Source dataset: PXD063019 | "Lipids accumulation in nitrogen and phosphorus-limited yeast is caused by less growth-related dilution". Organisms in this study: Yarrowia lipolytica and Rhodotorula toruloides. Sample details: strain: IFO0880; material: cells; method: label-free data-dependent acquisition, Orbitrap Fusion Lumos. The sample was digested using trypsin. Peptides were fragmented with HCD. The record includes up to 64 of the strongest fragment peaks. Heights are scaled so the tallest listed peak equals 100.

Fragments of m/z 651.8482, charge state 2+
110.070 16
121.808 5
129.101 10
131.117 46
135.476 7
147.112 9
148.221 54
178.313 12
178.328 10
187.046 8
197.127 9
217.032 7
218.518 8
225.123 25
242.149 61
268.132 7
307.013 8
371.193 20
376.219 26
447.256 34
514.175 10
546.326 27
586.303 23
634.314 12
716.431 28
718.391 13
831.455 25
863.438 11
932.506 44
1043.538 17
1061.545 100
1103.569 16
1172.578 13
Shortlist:
#1 LQETDGIVATQK, 0.99
Chemical formula: C55H95N15O21; Precursor mass error: -0.7 ppm; Backbone bonds with an ion: 8 of 11; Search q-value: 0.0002
Ions assigned:
  129.101 y1-H2O
  147.112 y1
  225.123 b2-NH3
  242.149 b2
  371.193 b3
  376.219 y3
  447.256 y4
  546.326 y5
  586.303 y11-H2O 2+
  716.431 y7
  831.455 y8
  932.506 y9
  1043.538 y10-H2O
  1061.545 y10
  1172.578 y11-NH3